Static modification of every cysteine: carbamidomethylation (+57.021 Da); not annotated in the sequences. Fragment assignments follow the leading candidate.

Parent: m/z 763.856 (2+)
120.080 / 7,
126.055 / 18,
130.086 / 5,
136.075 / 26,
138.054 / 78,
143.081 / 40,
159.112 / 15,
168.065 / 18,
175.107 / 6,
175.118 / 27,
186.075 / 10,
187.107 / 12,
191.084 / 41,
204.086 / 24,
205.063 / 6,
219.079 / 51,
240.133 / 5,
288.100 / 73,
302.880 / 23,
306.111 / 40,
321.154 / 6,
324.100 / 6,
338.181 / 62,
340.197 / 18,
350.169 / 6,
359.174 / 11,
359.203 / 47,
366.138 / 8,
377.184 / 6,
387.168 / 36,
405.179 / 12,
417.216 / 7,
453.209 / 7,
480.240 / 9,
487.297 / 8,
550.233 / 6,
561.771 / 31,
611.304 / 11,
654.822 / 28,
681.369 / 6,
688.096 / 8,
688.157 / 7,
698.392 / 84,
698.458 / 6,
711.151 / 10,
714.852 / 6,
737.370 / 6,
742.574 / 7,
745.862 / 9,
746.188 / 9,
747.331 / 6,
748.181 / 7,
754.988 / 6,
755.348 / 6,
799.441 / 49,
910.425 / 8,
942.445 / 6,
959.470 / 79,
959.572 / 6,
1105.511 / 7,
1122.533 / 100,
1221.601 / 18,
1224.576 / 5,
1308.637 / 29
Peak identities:
175.12,y1
359.20,y3
487.30,y4
698.39,y6
799.44,y7
959.47,y8
480.24,y8^2+
1122.53,y9
561.77,y9^2+
1221.60,y10
611.30,y10^2+
1308.64,y11
654.82,y11^2+
219.08,b2
306.11,b3
405.18,b4
681.37,y6-17
942.45,y8-17
1105.51,y9-17
288.10,b3-18
387.17,b4-18
550.23,b5-18
191.08,a2
377.18,a4
755.35,p-17^2+
159.11,int SV-28
187.11,int SV
324.10,int YC
340.20,int PNK
350.17,int SVY
136.08,immonium Y
What it could be:
1. SMSVYCTPNKPSR (prob. 99%)
Modified residues: only the fixed ones
Chemical formula: C63H103N19O21S2
Calculated monoisotopic mass: 1525.7017 Da
Intensity explained: 67%
Observed mass: 1525.697 Da
Residues whose order the peaks leave open: S1-M2, P8-N9, P11-S12

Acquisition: Biological source: Mus musculus. Sample conditions: genotype: wild type; treatment: anti-MCCA antibody pull-down. Digestion protease: trypsin. The instrument was Q Exactive, and the fragmentation method was HCD.